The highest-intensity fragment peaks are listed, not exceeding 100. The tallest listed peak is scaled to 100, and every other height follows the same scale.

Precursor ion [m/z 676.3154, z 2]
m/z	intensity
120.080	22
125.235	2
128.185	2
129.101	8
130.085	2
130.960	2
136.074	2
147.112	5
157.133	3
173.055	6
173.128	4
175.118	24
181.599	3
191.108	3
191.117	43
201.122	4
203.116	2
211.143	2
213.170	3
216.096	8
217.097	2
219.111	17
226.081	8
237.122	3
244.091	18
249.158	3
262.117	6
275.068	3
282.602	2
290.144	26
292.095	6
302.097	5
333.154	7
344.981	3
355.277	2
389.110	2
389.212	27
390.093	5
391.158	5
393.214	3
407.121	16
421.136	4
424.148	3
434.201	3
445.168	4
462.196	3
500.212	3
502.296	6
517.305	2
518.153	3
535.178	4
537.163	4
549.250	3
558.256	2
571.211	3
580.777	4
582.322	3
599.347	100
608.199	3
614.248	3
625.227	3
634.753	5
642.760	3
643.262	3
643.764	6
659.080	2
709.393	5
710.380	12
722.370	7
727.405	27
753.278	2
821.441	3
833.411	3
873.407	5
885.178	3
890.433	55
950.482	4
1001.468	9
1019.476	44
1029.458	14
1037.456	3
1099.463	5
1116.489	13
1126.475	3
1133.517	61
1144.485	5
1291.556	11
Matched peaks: y1 175.118, y2 290.144, y3 389.212, y4 502.296, y5 599.347, y6 727.405, y7 890.433, y8 1019.476, y9 1133.517, b2 219.111, b3 333.154, b4 462.196, b5 625.227, b6 753.278, y5-17 582.322, y6-18 709.393, y6-17 710.380, y7-17 873.407, y8-18 1001.468, y9-17 1116.489, y9-18^2+ 558.256, b4-17 445.168, b5-17 608.199, a2 191.117, a4 434.201, int(PI) 211.143, int(NE-28) 216.096, int(NE-18) 226.081, int(NE) 244.091, int(FN) 262.117, int(M[Dioxidation]Q) 292.095, int(NEM[Dioxidation]-18) 389.110, int(FNE) 391.158, int(NEM[Dioxidation]) 407.121, int(EM[Dioxidation]Q) 421.136, int(NEM[Dioxidation]Q) 535.178, imm F 120.080
Best match: AFNEM[Dioxidation]QPIVDR
Est. probability: 0.90
Theoretical neutral mass: 1350.6238 Da; Precursor mass error: -5.6 ppm; Bonds covered: 9 of 10; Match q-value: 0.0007

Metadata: The proteins were cleaved with trypsin. MS2 spectra: HCD, acquired on Orbitrap Fusion Lumos.